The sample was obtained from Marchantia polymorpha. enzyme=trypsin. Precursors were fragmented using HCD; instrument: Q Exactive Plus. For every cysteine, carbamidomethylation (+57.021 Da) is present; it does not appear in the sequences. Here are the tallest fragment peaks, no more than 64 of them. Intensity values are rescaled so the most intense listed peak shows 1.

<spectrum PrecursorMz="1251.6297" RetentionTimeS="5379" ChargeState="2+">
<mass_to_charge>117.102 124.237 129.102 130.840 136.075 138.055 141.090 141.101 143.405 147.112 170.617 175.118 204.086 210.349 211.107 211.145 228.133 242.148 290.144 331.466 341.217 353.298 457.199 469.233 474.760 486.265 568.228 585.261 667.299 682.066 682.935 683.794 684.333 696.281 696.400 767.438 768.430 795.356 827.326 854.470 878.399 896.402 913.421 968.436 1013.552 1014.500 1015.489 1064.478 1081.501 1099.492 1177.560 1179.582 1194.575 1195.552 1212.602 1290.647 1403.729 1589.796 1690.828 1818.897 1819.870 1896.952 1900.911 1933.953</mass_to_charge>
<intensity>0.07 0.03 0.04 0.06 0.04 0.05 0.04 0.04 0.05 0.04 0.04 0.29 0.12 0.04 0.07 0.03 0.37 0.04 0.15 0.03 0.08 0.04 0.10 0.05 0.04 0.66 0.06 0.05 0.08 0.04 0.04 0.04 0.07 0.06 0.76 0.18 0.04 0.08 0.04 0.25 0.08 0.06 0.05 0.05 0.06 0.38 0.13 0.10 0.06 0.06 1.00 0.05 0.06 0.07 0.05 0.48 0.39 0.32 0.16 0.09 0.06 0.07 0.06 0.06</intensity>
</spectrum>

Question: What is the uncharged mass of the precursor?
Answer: By the relation M = (m/z − 1.00728) × 2, M is 2501.245 Da.

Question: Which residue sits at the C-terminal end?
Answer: The residue is arginine (R).

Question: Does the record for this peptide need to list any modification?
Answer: No reportable modification.

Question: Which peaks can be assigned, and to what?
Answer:
136.075 immonium Y
175.118 y1
211.107 b2-NH3
211.145 int(PL)
228.133 b2
242.148 int(QL)
290.144 y2
341.217 b3
457.199 int(LNND)
469.233 y4-NH3
486.265 y4
667.299 b6-NH3
684.333 b6
696.400 y6
767.438 y7
795.356 b7-NH3
854.470 y8
896.402 b8-NH3
1014.500 y9
1015.489 y17-H2O++
1177.560 y10
1194.575 b10-H2O
1212.602 b10
1290.647 y11
1403.729 y12
1589.796 y13
1818.897 y15
1933.953 y16

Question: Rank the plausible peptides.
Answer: VQLNNDQTWLIYCSAPLPVDR (almost certain)

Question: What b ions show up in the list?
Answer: b2, b3, b6 and b10.

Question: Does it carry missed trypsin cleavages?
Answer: Zero missed sites.